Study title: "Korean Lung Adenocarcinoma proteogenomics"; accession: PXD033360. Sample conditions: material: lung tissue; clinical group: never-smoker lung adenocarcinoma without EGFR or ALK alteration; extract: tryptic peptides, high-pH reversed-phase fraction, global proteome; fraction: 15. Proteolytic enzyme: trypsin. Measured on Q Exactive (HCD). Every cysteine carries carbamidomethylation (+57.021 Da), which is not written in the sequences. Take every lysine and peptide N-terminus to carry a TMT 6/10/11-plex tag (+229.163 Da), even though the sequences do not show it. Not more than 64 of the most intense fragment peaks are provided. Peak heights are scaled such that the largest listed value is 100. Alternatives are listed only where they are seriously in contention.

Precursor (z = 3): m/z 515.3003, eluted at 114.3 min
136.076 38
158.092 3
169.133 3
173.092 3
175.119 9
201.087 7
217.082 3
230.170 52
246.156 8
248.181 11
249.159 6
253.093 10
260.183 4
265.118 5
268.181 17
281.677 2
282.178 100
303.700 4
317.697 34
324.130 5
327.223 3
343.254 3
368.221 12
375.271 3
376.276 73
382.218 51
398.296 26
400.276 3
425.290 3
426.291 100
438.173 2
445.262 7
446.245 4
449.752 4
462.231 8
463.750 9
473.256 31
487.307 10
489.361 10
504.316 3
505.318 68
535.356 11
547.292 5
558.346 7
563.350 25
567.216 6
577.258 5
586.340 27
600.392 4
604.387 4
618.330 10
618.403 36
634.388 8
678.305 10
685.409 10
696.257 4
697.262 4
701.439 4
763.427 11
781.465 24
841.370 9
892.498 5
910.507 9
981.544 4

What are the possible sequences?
{"PVHAEYLEK": "confident, 99%"}

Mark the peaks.
136.076 (imm Y) | 173.092 (AE-CO internal) | 201.087 (AE internal) | 230.170 (intact tag) | 282.178 (b3^2) | 317.697 (b4^2) | 327.223 (b1) | 376.276 (y1) | 382.218 (b5^2) | 398.296 (a2) | 426.291 (b2) | 463.750 (b6^2) | 487.307 (y2-H2O) | 505.318 (y2) | 535.356 (a3) | 563.350 (b3) | 600.392 (y3-H2O) | 618.403 (y3) | 634.388 (b4) | 763.427 (b5) | 781.465 (y4) | 892.498 (y5-H2O) | 910.507 (y5) | 981.544 (y6)

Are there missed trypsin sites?
No, none.

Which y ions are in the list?
y1, y2, y3, y4, y5 and y6.